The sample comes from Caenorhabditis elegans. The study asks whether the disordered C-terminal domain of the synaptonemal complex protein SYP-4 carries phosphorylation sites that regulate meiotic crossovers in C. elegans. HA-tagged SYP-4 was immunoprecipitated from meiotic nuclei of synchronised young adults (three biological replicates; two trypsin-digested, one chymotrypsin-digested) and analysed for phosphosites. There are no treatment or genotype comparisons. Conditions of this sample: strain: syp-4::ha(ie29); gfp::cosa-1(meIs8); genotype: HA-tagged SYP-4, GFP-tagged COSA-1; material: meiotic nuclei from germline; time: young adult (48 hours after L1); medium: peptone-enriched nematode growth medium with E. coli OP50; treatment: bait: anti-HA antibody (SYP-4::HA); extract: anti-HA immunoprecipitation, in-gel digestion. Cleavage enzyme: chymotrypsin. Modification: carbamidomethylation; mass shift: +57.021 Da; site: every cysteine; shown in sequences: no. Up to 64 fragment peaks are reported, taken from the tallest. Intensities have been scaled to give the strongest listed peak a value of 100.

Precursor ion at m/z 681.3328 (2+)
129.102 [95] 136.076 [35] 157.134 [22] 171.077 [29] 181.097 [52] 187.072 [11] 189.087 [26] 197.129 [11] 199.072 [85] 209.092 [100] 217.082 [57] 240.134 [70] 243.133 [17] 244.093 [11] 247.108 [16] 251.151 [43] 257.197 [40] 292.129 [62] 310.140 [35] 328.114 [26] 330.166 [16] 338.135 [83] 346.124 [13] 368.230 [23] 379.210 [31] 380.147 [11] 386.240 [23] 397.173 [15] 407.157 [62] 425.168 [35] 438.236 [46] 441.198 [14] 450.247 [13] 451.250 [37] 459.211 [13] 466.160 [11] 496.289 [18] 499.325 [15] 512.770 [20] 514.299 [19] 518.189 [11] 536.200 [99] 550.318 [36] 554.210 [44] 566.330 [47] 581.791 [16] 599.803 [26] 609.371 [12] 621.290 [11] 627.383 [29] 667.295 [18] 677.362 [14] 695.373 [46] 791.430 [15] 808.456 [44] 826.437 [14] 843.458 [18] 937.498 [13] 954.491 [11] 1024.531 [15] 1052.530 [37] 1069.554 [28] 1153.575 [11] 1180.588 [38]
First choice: [Gln->pyro-Glu]-QPESEIEKKQY
Conf.: 99%
Formula: C60H92N14O22
Calculated monoisotopic mass: 1360.6511 Da
Precursor error: -0.0 ppm
Backbone bonds with an ion: 9 of 10
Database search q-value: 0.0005
Source protein: Vitellogenin-6 (vit-6, P18948)
Precursor neutral mass: 1360.651 Da
Annotation: imm. Y at 136.076 | a2 at 181.097 | int(ES-CO) at 189.087 | int(ES-H2O) at 199.072 | b2 at 209.092 | int(ES) at 217.082 | int(EI) at 243.133 | int(KK) at 257.197 | y2-H2O at 292.129 | y2 at 310.140 | int(ESE-H2O) at 328.114 | int(SEI) at 330.166 | b3 at 338.135 | int(ESE) at 346.124 | int(EKK-H2O) at 368.230 | int(EKK) at 386.240 | a4 at 397.173 | b4-H2O at 407.157 | b4 at 425.168 | y3 at 438.236 | int(ESEI) at 459.211 | int(IEKK) at 499.325 | y8 2+ at 512.770 | int(EKKQ) at 514.299 | b5-H2O at 536.200 | b5 at 554.210 | y4 at 566.330 | b10-H2O 2+ at 581.791 | b6 at 667.295 | y5-H2O at 677.362 | y5 at 695.373 | y6-NH3 at 791.430 | y6 at 808.456 | y7 at 937.498 | y8 at 1024.531 | b9 at 1052.530 | y9 at 1153.575 | b10 at 1180.588